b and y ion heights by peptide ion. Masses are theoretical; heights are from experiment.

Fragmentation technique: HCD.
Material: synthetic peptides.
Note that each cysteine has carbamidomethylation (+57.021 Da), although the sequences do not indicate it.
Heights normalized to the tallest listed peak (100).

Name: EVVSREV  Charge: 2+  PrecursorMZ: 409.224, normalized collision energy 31
* 688.399  3 [y6]
* 589.330  81 [y5]
* 571.320  4 [b5]
* 490.262  100 [y4]
* 403.230  8 [y3]
* 295.169  3 [y5^2]
* 229.118  9 [b2]
* 118.086  3 [y1]

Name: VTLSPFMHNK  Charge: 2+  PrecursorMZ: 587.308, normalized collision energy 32
* 1074.540  16 [y9]
* 973.492  48 [y8]
* 860.408  69 [y7]
* 773.376  100 [y6]
* 676.324  11 [y5]
* 537.774  8 [y9^2]
* 529.255  16 [y4]
* 487.250  7 [y8^2]
* 430.708  21 [y7^2]
* 401.239  8 [b4]
* 398.215  25 [y3]
* 387.192  41 [y6^2]
* 314.207  3 [b3]
* 261.156  11 [y2]
* 201.123  51 [b2]
* 147.113  7 [y1]

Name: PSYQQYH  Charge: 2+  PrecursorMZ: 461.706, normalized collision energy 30
* 825.353  100 [y6]
* 767.336  4 [b6]
* 738.321  46 [y5]
* 604.273  13 [b5]
* 575.257  14 [y4]
* 476.214  16 [b4]
* 447.199  23 [y3]
* 348.155  7 [b3]
* 319.140  40 [y2]
* 185.092  42 [b2]
* 156.077  89 [y1]

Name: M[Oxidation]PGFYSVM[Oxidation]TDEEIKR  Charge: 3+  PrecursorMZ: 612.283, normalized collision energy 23
* 844.403  75 [y14^2]
* 795.877  100 [y13^2]
* 767.366  25 [y12^2]
* 693.832  75 [y11^2]
* 519.250  25 [y8^2]
* 245.095  50 [b2]

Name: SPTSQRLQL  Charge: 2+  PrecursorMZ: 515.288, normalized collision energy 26
* 845.484  99 [y7]
* 770.416  21 [b7]
* 744.436  68 [y6]
* 657.404  24 [y5]
* 529.346  13 [y4]
* 471.772  100 [y8^2]
* 449.741  68 [b8^2]
* 423.246  13 [y7^2]
* 385.711  7 [b7^2]
* 286.140  14 [b3]
* 260.160  15 [y2]
* 185.092  46 [b2]
* 132.102  15 [y1]

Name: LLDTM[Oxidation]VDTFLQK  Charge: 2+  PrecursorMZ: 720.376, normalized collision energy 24
* 1326.661  5 [y11]
* 1293.640  4 [b11]
* 1213.577  100 [y10]
* 1165.581  5 [b10]
* 1098.550  31 [y9]
* 1052.497  7 [b9]
* 997.502  31 [y8]
* 905.428  3 [b8]
* 850.467  51 [y7]
* 804.381  6 [b7]
* 751.398  55 [y6]
* 689.354  13 [b6]
* 663.834  23 [y11^2]
* 636.372  19 [y5]
* 607.292  17 [y10^2]
* 590.285  14 [b5]
* 549.779  19 [y9^2]
* 535.324  13 [y4]
* 499.255  9 [y8^2]
* 443.250  14 [b4]
* 388.255  17 [y3]
* 342.202  31 [b3]
* 275.171  19 [y2]
* 227.175  57 [b2]
* 147.113  18 [y1]

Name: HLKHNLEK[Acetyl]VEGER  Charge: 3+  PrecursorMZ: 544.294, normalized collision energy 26
* 1001.526  10 [y8]
* 888.442  73 [y7]
* 759.400  85 [y6]
* 747.407  71 [y12^2]
* 743.431  10 [b6]
* 728.881  26 [b12^2]
* 690.865  89 [y11^2]
* 635.849  31 [b10^2]
* 626.818  32 [y10^2]
* 589.294  79 [y5]
* 571.327  66 [b9^2]
* 521.793  100 [b8^2]
* 516.304  11 [b4]
* 490.226  63 [y4]
* 436.741  73 [b7^2]
* 380.203  11 [y6^2]
* 372.219  65 [b6^2]
* 361.183  34 [y3]
* 251.150  35 [b2]
* 175.119  25 [y1]